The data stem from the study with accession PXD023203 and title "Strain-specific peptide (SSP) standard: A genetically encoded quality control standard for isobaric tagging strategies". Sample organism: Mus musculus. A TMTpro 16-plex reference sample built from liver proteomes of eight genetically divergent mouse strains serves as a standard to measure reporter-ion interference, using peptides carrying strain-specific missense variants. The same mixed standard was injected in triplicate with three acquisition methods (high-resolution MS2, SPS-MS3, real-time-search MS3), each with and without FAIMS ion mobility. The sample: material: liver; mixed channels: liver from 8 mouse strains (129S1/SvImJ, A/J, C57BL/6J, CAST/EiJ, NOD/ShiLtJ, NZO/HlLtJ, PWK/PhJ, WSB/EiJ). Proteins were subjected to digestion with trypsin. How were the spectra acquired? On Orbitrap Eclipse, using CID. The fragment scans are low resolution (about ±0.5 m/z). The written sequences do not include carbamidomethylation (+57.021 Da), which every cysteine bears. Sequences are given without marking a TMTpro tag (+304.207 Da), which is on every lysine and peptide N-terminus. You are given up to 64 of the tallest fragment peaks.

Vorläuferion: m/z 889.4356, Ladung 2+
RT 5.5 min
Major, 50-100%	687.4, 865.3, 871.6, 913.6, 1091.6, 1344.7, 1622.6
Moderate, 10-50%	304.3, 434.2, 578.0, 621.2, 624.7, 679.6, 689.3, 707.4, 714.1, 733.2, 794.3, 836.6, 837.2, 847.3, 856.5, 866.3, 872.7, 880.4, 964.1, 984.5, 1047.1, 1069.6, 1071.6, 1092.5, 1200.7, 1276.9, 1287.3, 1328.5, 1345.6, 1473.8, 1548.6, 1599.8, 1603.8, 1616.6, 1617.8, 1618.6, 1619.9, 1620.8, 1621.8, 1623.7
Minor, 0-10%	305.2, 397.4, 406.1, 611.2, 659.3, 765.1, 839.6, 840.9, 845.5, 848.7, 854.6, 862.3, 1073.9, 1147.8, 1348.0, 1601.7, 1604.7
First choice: EGSESAPEGQAQQR
Confidence: 0.99
Chemical formula: C65[13C]7H117N21[15N]2O29
Calculated mass: 1776.8563 Da
Explained intensity: 47%
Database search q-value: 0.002
Source protein: Y-box-binding protein 1 (Ybx1, P62960)
Taxon: Mus musculus
Observed mass: 1776.857 Da
Cleavage: one end was not made by the enzyme
Order not fixed by the main ion series: G2-S3, P7-E8, G9-Q10, A11-Q13
Ion assignments: 406.1 (a1+) | 434.2 (b1+) | 687.4 (y6+) | 689.3 (b4-H2O+) | 707.4 (b4+) | 794.3 (b5+) | 847.3 (b6-H2O+) | 865.3 (b6+) | 866.3 (b6+ isotope) | 880.4 (p-H2O++) | 913.6 (y8+) | 984.5 (y9+) | 1071.6 (y10+) | 1091.6 (b8+) | 1092.5 (b8+ isotope) | 1200.7 (y11+) | 1276.9 (b10+) | 1344.7 (y13+) | 1345.6 (y13+ isotope) | 1603.8 (b13+) | 1604.7 (b13+ isotope)